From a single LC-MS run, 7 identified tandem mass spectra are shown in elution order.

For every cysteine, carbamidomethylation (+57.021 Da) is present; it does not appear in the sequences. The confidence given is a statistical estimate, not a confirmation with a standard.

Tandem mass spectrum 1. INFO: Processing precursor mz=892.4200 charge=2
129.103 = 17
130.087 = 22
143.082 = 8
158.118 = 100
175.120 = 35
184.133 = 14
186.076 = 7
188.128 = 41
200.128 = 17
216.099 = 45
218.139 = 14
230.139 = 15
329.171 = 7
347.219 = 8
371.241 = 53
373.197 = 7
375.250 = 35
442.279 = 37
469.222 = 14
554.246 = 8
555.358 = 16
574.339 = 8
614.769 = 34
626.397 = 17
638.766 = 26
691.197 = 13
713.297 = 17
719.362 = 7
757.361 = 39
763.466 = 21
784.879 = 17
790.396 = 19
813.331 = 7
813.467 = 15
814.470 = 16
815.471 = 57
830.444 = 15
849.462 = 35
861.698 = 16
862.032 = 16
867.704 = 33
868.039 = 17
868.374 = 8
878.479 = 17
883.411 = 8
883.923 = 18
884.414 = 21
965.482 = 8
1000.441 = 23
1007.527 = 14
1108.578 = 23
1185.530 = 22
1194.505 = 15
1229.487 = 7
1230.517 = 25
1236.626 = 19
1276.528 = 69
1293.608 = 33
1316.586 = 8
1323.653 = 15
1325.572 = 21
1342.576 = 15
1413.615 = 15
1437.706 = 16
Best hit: SQMNSQTEDHALAPVR
Reliability: 0.99
Fragment annotation: 175.120 y1; 371.241 y3; 442.279 y4; 555.358 y5; 626.397 y6; 763.466 y7; 878.479 y8; 1007.527 y9; 1108.578 y10; 1236.626 y11; 1323.653 y12; 1437.706 y13; 719.362 y13++; 784.879 y14++; 216.099 b2; 1229.487 b11; 1342.576 b12; 1413.615 b13; 883.411 precursor-H2O++; 883.923 precursor-NH3++

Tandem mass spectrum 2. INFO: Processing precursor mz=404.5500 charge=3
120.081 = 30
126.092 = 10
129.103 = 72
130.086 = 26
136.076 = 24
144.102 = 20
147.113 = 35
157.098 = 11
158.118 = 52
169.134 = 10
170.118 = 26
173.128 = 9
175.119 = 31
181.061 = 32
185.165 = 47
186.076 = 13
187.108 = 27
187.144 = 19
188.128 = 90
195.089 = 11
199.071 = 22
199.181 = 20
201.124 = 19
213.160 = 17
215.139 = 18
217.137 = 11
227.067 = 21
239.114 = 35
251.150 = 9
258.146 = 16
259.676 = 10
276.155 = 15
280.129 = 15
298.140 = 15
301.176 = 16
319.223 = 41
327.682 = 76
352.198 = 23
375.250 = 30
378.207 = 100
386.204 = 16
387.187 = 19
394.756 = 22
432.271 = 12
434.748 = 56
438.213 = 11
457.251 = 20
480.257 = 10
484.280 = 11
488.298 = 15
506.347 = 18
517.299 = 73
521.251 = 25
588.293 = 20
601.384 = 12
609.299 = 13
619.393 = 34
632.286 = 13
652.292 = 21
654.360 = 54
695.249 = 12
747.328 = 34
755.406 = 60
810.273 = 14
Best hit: EDVITHLQEK
Reliability: 0.90
Fragment annotation: 147.113 y1; 276.155 y2; 517.299 y4; 654.360 y5; 327.682 y5++; 755.406 y6; 378.207 y6++; 434.748 y7++; 484.280 y8++; 129.103 y1-H2O; 130.086 y1-NH3; 258.146 y2-H2O; 386.204 y3-H2O; 387.187 y3-NH3; 227.067 b2-H2O; 352.198 internal ITH; 480.257 internal THLQ

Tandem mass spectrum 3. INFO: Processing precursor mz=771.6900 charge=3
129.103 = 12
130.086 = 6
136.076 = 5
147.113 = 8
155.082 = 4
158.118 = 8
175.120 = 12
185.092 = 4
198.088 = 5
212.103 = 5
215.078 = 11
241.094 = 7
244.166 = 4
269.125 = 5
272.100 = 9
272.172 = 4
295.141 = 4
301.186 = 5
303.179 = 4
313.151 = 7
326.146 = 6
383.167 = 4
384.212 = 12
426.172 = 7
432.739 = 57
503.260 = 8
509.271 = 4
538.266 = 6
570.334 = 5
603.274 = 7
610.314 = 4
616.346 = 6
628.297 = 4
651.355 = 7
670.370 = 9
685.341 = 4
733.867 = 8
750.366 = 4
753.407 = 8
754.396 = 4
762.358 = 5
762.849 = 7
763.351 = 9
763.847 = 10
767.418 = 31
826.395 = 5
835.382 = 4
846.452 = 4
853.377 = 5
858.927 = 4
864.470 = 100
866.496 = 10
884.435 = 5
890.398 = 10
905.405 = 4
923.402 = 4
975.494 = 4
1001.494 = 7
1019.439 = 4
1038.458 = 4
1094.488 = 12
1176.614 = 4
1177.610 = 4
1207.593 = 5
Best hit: (carb)-GGGGPGGGGPGGGSAGGPSQPPGGGGPGIR
Reliability: 0.90
Fragment annotation: 175.120 y1; 670.370 y8; 767.418 y9; 384.212 y9++; 864.470 y10; 432.739 y10++; 1176.614 y13; 858.927 y21++; 215.078 b3; 272.100 b4; 426.172 b6; 975.494 y11-NH3; 155.082 internal GP; 185.092 internal PS; 212.103 internal GGP; 269.125 internal GGGP; 295.141 internal PSQ-H2O; 313.151 internal PSQ; 326.146 internal PGGGG; 1177.610 y13 isotope

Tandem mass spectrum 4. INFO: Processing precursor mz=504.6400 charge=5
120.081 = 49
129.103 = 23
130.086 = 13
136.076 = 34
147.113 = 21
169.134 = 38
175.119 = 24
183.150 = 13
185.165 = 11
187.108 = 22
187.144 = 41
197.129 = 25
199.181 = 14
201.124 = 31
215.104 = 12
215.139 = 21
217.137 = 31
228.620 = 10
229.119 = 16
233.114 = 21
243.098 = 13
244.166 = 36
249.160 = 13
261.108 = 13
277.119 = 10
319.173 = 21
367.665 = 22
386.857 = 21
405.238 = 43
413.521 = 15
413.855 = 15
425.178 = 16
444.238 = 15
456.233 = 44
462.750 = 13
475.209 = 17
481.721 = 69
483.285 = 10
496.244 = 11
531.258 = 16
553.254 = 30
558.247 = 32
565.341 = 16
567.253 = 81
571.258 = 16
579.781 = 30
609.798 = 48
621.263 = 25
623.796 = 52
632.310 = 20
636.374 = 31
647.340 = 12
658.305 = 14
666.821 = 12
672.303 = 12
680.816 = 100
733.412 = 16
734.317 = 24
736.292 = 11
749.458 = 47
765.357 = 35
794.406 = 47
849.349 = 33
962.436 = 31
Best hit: RDSFDDRGPSLNPVLDYDHGSR selected as M+1
Reliability: 0.90
Fragment annotation: 175.119 y1; 319.173 y3; 456.233 y4; 228.620 y4++; 571.258 y5; 734.317 y6; 367.665 y6++; 849.349 y7; 425.178 y7++; 962.436 y8; 481.721 y8++; 531.258 y9++; 579.781 y10++; 386.857 y10+++; 621.263 b5; 736.292 b6; 475.209 b8++; 567.253 b10++; 623.796 b11++; 680.816 b12++; 553.254 y5-H2O; 558.247 b10-H2O++; 672.303 b12-NH3++; 169.134 internal PV-CO; 197.129 internal PV; 201.124 internal SL; 229.119 internal LD; 120.081 imm F; 136.076 imm Y

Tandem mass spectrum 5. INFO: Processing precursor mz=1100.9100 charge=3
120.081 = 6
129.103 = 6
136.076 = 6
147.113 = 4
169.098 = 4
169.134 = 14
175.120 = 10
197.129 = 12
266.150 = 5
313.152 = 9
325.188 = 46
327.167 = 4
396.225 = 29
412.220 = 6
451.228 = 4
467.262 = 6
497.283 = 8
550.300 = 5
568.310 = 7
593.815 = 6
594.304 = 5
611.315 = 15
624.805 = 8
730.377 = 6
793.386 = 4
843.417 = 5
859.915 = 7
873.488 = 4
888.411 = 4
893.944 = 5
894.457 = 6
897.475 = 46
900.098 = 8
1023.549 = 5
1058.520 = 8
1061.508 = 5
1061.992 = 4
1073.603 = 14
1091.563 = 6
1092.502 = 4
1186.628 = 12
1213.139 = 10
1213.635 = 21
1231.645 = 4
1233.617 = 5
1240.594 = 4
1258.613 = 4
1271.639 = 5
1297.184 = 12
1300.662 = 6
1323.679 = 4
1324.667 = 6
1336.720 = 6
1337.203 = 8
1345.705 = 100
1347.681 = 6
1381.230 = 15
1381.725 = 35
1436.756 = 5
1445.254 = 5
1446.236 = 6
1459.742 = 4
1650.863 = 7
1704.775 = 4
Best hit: (carb)-TAPVQAPPAPVIVTETPEPAMTSGVYRPPGAR
Reliability: 0.90
Fragment annotation: 175.120 y1; 497.283 y5; 1459.742 y14; 730.377 y14++; 843.417 y16++; 893.944 y17++; 1058.520 y20++; 1213.139 y23++; 1297.184 y25++; 1345.705 y26++; 1381.230 y27++; 1445.254 y28++; 313.152 b3; 412.220 b4; 611.315 b6; 1336.720 y26-H2O++; 1337.203 y26-NH3++; 1436.756 y28-NH3++; 1650.863 precursor++; 266.150 internal APP; 325.188 internal PVQ; 396.225 internal APVQ; 136.076 imm Y; 1213.635 y23++ isotope; 1381.725 y27++ isotope

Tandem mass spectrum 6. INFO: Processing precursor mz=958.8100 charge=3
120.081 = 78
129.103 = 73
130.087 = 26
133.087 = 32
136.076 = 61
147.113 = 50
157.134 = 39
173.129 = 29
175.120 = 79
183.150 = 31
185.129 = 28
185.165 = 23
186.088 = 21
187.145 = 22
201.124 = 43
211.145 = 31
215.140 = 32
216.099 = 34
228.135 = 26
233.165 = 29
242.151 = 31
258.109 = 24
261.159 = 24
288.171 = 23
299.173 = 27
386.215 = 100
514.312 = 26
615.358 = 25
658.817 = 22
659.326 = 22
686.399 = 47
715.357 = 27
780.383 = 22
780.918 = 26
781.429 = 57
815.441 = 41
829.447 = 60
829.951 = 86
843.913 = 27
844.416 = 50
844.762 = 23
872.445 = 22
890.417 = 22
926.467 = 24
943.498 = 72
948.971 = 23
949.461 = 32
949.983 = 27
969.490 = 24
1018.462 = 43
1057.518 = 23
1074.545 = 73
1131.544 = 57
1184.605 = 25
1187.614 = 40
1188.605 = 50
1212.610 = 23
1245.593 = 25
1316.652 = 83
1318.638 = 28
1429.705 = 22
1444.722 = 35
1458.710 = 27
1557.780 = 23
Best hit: LNDFRDEQIGQLQELMQEATKPNR selected as M+1
Reliability: 0.90
Fragment annotation: 175.120 y1; 386.215 y3; 514.312 y4; 615.358 y5; 686.399 y6; 815.441 y7; 943.498 y8; 1074.545 y9; 1187.614 y10; 1316.652 y11; 1444.722 y12; 228.135 b2; 1018.462 b8; 1131.544 b9; 658.817 b11++; 1429.705 b12; 715.357 b12++; 1557.780 b13; 843.913 b14++; 299.173 y5-H2O++; 926.467 y8-NH3; 1057.518 y9-NH3; 186.088 internal GQ; 242.151 internal QI; 258.109 internal EQ; 120.081 imm F; 844.416 b14++ isotope

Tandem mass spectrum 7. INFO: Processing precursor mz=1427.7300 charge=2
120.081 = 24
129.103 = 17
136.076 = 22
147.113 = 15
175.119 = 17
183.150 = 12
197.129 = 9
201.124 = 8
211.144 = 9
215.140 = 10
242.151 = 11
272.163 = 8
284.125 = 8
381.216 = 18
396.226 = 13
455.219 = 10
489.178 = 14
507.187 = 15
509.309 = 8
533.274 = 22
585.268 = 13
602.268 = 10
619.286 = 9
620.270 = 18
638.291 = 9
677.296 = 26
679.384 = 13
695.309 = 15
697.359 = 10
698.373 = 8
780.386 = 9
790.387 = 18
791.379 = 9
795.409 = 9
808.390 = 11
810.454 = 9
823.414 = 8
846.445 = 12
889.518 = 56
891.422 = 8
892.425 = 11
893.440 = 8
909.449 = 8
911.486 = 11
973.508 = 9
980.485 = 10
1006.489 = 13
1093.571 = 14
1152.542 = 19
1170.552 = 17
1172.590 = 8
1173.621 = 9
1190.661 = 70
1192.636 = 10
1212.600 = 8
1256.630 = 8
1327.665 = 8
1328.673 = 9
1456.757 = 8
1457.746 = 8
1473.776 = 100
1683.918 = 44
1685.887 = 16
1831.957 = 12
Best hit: EMYTLGITNFPIPGEPGFPLNAIYAK selected as M+1
Reliability: 0.90
Fragment annotation: 147.113 y1; 381.216 y3; 679.384 y6; 889.518 y8; 1190.661 y11; 1473.776 y14; 1683.918 y16; 638.291 b5; 695.309 b6; 808.390 b7; 909.449 b8; 1170.552 b10; 129.103 y1-H2O; 201.124 y2-NH3; 1173.621 y11-NH3; 1456.757 y14-NH3; 507.187 b4-H2O; 620.270 b5-H2O; 677.296 b6-H2O; 790.387 b7-H2O; 891.422 b8-H2O; 1152.542 b10-H2O; 183.150 internal PI-CO; 197.129 internal TL-H2O; 211.144 internal PI; 215.140 internal TL; 272.163 internal TLG; 284.125 internal PGE; 396.226 internal PLNA; 509.309 internal PLNAI; 585.268 internal PGEPGF; 120.081 imm F; 136.076 imm Y; 892.425 b8-H2O isotope

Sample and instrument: The sample originates from Homo sapiens. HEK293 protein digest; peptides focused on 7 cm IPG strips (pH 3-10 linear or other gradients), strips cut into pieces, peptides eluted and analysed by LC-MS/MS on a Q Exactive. Conditions of this sample: run type: fraction series; strain: HEK293; material: cells; dose: 250 µg peptide; fraction: 03. Protease used: trypsin. Peptide fragmentation: HCD.